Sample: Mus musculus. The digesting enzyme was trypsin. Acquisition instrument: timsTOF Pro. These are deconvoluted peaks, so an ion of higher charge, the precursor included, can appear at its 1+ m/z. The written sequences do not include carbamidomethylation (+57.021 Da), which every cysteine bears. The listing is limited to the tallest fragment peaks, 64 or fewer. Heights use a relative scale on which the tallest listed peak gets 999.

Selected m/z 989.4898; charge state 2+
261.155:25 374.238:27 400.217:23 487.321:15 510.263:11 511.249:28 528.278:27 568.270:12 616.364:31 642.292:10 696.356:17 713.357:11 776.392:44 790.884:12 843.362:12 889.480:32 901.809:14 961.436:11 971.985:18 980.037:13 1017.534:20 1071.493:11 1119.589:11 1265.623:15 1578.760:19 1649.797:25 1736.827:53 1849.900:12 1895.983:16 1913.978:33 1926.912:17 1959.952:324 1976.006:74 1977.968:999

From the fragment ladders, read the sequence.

The precursor appears at m/z 989.4898 with charge 2+; its neutral mass is 1976.965 Da.

y-ion series, C-terminus onward, starting at 19.018 (water plus a proton):
y2 261.155: +242.137 = a gap (could be E + L/I, or K + N, in either order)
y3 374.238: +113.083 = L/I
y4 487.321: +113.083 = L/I
y5 616.364: +129.043 = E
y6 776.392: +160.028 = C(+57.02)
y7 889.480: +113.088 = L/I
y8 1017.534: +128.054 = Q
y10 1265.623: +248.089 = a gap (could be M(+15.99) + T, in either order)
y 1578.760: +313.137 = residues not identified by this step
y 1649.797: +71.037 = A
y 1736.827: +87.030 = S
y 1849.900: +113.073 = L/I
MH+ exceeds the last y ion by 128.07, corresponding to Q

b series, read from the N-terminus, starting from a proton (1.007):
b 400.217: +399.210 = residues not identified by this step
b 528.278: +128.061 = Q
b 713.357: +185.079 = a gap (could be A + N, or G + Q, in either order)
b 961.436: +248.079 = a gap (could be M(+15.99) + T, in either order)

Reading, N- to C-terminus: QLSAQ[185.079 Da][248.079 Da]QLCELL[242.137 Da] (unresolved stretches are given as masses). L stands for leucine or isoleucine, which have the same mass.

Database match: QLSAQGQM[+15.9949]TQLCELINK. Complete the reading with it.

Gap 185.079 -> GQ (185.080)
Gap 248.079 -> M[+15.9949]T (248.083)
Gap 242.137 -> NK (242.138)
Whole peptide: calculated 1976.966 Da, measured 1976.965.

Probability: 0.99
Peak identities:
| m/z | ion |
|---|---|
| 261.16 | y(2) |
| 374.24 | y(3) |
| 400.22 | b(4) |
| 487.32 | y(4) |
| 510.26 | b(5)-H2O |
| 511.25 | b(5)-NH3 |
| 528.28 | b(5) |
| 568.27 | b(6)-NH3 |
| 616.36 | y(5) |
| 713.36 | b(7) |
| 776.39 | y(6) |
| 843.36 | b(8)-NH3 |
| 889.48 | y(7) |
| 961.44 | b(9) |
| 1017.53 | y(8) |
| 1071.49 | b(10)-H2O |
| 1265.62 | y(10) |
| 1578.76 | y(13) |
| 1649.80 | y(14) |
| 1736.83 | y(15) |
| 1849.90 | y(16) |
| 1977.97 | prec |